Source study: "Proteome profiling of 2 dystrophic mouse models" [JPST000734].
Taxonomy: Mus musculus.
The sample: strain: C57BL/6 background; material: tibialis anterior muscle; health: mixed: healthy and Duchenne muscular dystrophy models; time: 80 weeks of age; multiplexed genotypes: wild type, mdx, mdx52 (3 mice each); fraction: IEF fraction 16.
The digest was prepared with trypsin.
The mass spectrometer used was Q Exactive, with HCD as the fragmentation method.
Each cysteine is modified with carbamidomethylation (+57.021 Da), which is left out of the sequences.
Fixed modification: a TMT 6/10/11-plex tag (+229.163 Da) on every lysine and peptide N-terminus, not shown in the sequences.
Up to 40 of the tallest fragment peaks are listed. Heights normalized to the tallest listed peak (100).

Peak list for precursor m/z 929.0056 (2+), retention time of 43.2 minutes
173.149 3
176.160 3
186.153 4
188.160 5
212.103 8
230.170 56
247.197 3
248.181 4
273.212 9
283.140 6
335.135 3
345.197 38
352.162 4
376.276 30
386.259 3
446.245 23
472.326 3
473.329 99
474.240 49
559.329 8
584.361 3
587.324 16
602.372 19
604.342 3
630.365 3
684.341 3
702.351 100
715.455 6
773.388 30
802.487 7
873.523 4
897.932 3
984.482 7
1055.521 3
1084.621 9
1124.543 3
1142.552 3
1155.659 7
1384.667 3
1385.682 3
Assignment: none found
Observed mass: 1855.997 Da